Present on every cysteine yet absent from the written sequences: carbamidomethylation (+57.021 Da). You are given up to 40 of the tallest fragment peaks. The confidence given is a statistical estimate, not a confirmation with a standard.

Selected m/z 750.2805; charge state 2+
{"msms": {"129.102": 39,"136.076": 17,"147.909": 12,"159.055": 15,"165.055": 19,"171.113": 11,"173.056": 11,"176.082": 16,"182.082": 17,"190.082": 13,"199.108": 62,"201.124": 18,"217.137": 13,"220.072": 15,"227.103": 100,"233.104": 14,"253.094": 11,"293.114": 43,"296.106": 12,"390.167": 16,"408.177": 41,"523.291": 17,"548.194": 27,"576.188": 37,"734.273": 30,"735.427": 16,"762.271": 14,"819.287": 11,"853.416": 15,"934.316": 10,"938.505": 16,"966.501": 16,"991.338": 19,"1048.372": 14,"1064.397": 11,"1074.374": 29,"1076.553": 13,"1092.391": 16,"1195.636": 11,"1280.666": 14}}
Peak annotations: 182.082 is y_1+, 408.177 is y_3+, 576.188 is b_4+, 762.271 is b_5+, 819.287 is b_6+, 934.316 is b_7+, 991.338 is b_8+, 1092.391 is b_9+, 293.114 is y_2-H2O+, 390.167 is y_3-H2O+, 1074.374 is b_9-H2O+, 296.106 is a_2+, 548.194 is a_4+, 734.273 is a_5+, 1064.397 is a_9+, 136.076 is imm(Y)
Putative peptide: CYDHWGDGTPEY - 99%
PTMs: only the fixed ones
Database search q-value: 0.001
Organism: Caenorhabditis elegans
Neutral mass: 1498.546 Da
Residues the ladder does not order: C1-H4, P10-E11

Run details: The biological source of the sample is Caenorhabditis elegans. Sample conditions: strain: syp-4::ha(ie29); gfp::cosa-1(meIs8); genotype: HA-tagged SYP-4, GFP-tagged COSA-1; material: meiotic nuclei from germline; time: young adult (48 hours after L1); medium: peptone-enriched nematode growth medium with E. coli OP50; treatment: bait: anti-HA antibody (SYP-4::HA); extract: anti-HA immunoprecipitation, in-gel digestion. The enzyme used for digestion was chymotrypsin.